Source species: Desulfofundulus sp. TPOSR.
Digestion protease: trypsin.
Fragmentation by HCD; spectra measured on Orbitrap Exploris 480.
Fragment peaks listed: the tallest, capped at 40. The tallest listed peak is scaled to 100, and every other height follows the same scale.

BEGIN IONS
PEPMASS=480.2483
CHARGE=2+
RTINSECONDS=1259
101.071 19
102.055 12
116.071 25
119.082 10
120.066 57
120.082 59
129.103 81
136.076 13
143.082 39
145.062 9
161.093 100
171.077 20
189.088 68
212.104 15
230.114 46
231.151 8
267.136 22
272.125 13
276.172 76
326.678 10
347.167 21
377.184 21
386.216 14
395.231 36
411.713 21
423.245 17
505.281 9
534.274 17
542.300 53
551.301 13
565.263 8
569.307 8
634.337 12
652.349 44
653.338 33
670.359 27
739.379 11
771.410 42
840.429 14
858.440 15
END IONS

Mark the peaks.
120.066  y1
267.136  y2
395.231  y3
542.300  y4
670.359  y5
771.410  y6
858.440  y7
189.088  b2
565.263  b5
840.429  b7
102.055  y1-H2O
652.349  y5-H2O
653.338  y5-NH3
326.678  y5-H2O++
171.077  b2-H2O
272.125  b3-H2O
411.713  b7-H2O++
161.093  a2
212.104  int TQ-H2O
230.114  int TQ
276.172  int FK
377.184  int TQF
423.245  int FKF
505.281  int TQFK
551.301  int QFKF
101.071  Imm-Q
120.082  Imm-F

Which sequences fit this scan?
TSTQFKFT (confidence 99%)

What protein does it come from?
Dissimilatory-type sulfite reductase subunit beta (dsrB, A0A6N7IRC3, Desulfofundulus thermobenzoicus), residues 374 to 381; it is shared, with other genes numbering 1.

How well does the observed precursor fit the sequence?
m/z (calc) = 480.2453; error = +6.3 ppm.

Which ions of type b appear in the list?
b2, b5 and b7.

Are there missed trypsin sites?
The peptide has 1, after K6.